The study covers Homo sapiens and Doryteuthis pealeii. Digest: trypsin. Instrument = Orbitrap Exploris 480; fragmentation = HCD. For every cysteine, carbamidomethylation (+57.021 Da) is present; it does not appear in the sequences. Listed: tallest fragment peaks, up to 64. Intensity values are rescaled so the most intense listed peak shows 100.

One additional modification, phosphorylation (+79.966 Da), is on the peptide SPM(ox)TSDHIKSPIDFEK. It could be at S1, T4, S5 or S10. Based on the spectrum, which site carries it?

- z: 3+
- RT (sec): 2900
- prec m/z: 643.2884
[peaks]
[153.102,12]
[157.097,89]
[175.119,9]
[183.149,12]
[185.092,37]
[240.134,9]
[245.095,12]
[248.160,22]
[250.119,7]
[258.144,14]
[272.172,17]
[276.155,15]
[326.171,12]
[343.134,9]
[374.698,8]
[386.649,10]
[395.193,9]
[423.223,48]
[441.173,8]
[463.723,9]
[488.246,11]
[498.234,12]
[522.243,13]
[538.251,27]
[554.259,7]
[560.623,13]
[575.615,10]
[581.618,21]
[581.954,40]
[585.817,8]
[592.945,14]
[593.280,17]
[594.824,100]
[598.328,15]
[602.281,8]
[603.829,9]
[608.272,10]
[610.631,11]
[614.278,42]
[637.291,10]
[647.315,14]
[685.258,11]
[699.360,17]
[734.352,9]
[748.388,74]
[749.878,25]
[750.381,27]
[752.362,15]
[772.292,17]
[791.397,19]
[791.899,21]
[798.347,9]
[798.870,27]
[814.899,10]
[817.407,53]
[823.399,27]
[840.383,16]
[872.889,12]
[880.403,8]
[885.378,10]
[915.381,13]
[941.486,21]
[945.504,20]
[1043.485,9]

The modification must be on S10, not on S5, to fit y8^2+ at 522.243, y10^2+ at 647.315 and b7 at 772.292. Looking at y8^2+ at 522.243, y10^2+ at 647.315 and b7 at 772.292, the match is with S10, not with T4. b2 at 185.092, b7 at 772.292 and y13^2+ at 798.870 will fit S10 but will not fit S1. The modification is assigned to S10: SPM(ox)TSDHIKS(ph)PIDFEK.

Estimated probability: 99%
Matched peaks: 276.16 (y2), 423.22 (y3), 538.25 (y4), 326.17 (y5^2+), 748.39 (y6), 374.70 (y6^2+), 915.38 (y7), 1043.49 (y8), 522.24 (y8^2+), 647.32 (y10^2+), 798.87 (y13^2+), 614.28 (y15^3+), 185.09 (b2), 772.29 (b7), 386.65 (b7^2+), 885.38 (b8), 258.14 (y2-H2O), 817.41 (y7-H3PO4), 945.50 (y8-H3PO4), 598.33 (y10-H3PO4^2+), 699.36 (y12-H3PO4^2+), 749.88 (y13-H3PO4^2+), 823.40 (y14-H3PO4^2+), 498.23 (b9-H2O^2+), 157.10 (a2), 610.63 (p-H3PO4^3+), 637.29 (p-H2O^3+), 245.10 (int(PM(ox))), 441.17 (int(TSDH)), 602.28 (int(PIDFE)), 685.26 (int(PM(ox)TSDH)), 750.38 (y13-H3PO4^2+ M+1)